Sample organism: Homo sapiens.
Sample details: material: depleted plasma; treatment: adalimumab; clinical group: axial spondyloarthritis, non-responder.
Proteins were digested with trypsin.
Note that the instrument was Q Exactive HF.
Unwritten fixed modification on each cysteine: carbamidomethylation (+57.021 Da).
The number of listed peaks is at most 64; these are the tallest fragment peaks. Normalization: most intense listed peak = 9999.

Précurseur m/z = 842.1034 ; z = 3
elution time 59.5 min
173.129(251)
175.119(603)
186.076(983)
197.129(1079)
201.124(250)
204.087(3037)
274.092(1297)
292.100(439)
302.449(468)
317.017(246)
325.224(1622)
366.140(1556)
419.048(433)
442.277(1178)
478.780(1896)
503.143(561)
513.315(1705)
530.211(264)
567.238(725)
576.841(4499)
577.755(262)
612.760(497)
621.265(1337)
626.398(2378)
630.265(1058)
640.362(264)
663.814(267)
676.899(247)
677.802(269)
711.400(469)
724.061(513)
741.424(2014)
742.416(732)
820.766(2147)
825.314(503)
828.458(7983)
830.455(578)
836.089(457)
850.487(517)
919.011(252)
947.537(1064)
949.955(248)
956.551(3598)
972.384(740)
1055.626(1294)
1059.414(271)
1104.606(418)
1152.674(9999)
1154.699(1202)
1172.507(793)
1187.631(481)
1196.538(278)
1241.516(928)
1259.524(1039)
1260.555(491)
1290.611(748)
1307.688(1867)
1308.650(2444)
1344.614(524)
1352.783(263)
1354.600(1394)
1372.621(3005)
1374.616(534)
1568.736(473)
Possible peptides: {"[-17.0265]-QEDM[+15.9949]KGHFSISIPVKSDIAPVAR": 0.99}
Modifications: cyclisation to pyroglutamate on the N-terminus and oxidation on M4
Molecular formula: C111H178N30O35S
Calculated mass: 2523.2792 Da
Precursor error: +3.6 ppm
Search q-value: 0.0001
Observed mass: 2523.288 Da
Residues whose order the peaks leave open: Q1-M4, P20-A22
Peak identities:
173.129(251) = int. SI-CO
175.119(603) = y1
186.076(983) = ?
197.129(1079) = int. PV
201.124(250) = int. SI
204.087(3037) = ?
274.092(1297) = ?
292.100(439) = ?
302.449(468) = ?
317.017(246) = ?
325.224(1622) = int. PVK
366.140(1556) = ?
419.048(433) = ?
442.277(1178) = y4
478.780(1896) = y9++
503.143(561) = b4
513.315(1705) = y5
530.211(264) = b9++
567.238(725) = b5-CH4SO
576.841(4499) = y11++
577.755(262) = b10-H2O++
612.760(497) = ?
621.265(1337) = b11-H2O++
626.398(2378) = y6
630.265(1058) = b11++
640.362(264) = int. PVKSDI
663.814(267) = ?
676.899(247) = y13++
677.802(269) = b12-H2O++
711.400(469) = ?
724.061(513) = ?
741.424(2014) = y7
742.416(732) = ?
820.766(2147) = parent-CH4SO+++
825.314(503) = b7
828.458(7983) = y8
830.455(578) = ?
836.089(457) = parent-H2O+++
850.487(517) = y16++
919.011(252) = y17++
947.537(1064) = y18++
949.955(248) = b17++
956.551(3598) = y9
972.384(740) = b8
1055.626(1294) = y10
1059.414(271) = b9
1104.606(418) = ?
1152.674(9999) = y11
1154.699(1202) = ?
1172.507(793) = b10
1187.631(481) = ?
1196.538(278) = ?
1241.516(928) = b11-H2O
1259.524(1039) = b11
1260.555(491) = ?
1290.611(748) = ?
1307.688(1867) = ?
1308.650(2444) = ?
1344.614(524) = ?
1352.783(263) = y13
1354.600(1394) = b12-H2O
1372.621(3005) = b12
1374.616(534) = ?
1568.736(473) = b14